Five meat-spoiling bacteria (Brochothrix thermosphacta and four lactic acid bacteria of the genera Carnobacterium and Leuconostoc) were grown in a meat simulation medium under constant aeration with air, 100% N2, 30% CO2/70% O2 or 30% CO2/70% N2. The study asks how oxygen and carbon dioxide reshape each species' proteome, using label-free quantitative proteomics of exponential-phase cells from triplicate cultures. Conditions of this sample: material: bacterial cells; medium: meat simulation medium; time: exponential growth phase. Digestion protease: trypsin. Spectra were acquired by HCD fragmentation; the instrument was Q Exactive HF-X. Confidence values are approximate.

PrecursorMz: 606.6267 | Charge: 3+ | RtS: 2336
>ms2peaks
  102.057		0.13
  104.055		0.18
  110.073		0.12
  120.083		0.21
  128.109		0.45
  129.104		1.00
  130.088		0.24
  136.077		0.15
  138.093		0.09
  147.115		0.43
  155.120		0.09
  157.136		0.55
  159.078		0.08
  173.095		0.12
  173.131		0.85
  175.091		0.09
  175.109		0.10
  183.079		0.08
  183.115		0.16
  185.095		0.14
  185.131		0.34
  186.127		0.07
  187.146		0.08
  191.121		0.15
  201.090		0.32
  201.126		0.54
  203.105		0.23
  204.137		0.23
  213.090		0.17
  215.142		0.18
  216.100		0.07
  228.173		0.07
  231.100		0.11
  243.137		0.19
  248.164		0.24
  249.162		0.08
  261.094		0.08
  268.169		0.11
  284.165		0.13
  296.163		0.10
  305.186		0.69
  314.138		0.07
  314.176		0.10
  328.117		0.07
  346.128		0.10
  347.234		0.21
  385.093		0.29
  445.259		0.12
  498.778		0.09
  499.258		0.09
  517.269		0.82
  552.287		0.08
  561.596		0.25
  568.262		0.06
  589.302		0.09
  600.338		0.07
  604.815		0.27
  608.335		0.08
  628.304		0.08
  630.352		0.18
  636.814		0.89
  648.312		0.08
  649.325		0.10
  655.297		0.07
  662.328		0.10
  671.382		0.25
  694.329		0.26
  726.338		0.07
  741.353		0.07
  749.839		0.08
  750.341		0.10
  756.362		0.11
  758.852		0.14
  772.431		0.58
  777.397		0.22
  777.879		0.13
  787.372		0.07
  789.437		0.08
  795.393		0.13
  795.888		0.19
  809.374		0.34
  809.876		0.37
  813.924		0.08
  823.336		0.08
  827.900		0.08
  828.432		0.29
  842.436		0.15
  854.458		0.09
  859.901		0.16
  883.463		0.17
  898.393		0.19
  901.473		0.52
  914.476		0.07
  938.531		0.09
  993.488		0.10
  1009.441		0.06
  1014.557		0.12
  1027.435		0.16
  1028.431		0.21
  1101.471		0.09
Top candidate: VTTEDPM[Oxidation]NHFLPDTGK - 99%
Mods: oxidation on M7
Molecular formula: C78H120N20O28S
Monoisotopic mass: 1816.8302 Da
Mass error: +15.4 ppm
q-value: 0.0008
Stretches of unproven order: P6-F10, P12-D13
Fragment matches: 129.104 (y1-H2O) | 636.814 (y11++) | 173.131 (a2) | 517.269 (y5) | 305.186 (y3) | 201.126 (b2) | 147.115 (y1) | 809.876 (y14++ iso1) | 809.374 (y14++) | 604.815 (y11-CH4SO++) | 694.329 (y12++) | 130.088 (y1-NH3) | 204.137 (y2) | 120.083 (F immonium) | 630.352 (y6) | 104.055 (M immonium) | 859.901 (y15++) | 183.115 (b2-H2O) | 758.852 (y13++) | 102.057 (E immonium) | 284.165 (b3-H2O) | 110.073 (H immonium) | 756.362 (internal-PM[Oxidation]NHFL) | 346.128 (internal-TED) | 662.328 (y12-CH4SO++) | 750.341 (y13-NH3++) | 499.258 (y5-H2O) | 827.900 (y15-CH4SO++) | 628.304 (y11-NH3++) | 749.839 (y13-H2O++) | 726.338 (b7-CH4SO) | 314.138 (internal-PDT) | 186.127 (y2-H2O) | 328.117 (internal-TED-H2O)